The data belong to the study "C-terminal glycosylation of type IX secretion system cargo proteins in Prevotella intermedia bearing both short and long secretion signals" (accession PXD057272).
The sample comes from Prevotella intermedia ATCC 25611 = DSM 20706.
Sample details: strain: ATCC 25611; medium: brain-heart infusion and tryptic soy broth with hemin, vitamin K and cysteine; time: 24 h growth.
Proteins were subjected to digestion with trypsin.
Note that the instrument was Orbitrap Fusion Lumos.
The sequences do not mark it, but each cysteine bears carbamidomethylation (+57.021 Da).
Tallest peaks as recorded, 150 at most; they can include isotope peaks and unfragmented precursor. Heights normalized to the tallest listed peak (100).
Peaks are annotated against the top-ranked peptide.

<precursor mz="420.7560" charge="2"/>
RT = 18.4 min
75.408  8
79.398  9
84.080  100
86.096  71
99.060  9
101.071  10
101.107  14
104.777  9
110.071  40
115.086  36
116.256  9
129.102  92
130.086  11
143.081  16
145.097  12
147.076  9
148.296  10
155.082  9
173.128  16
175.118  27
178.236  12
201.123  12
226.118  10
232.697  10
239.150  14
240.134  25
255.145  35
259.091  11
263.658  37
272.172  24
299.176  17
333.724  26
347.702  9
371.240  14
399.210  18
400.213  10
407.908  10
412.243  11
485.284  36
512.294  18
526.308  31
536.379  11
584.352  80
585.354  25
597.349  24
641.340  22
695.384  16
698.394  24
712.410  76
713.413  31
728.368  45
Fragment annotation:
175.12,y1+
272.17,y2+
371.24,y3+
485.28,y4+
712.41,y6+
255.15,y2-NH3+
695.38,y6-NH3+
101.11,a1+
412.24,precursor-NH3++
84.08,Imm-K-NH3
86.10,Imm-L/I
713.41,y6+ M+1
Putative peptide: KLNNVPR
How sure: confident, 99%
Chemical formula: C36H65N13O10 | Precursor mass error: -0.3 ppm | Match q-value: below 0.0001 | Protein match: DUF3883 domain-containing protein (D2S45_11380, A0A3R8HQT9) | Neutral mass: 839.497 Da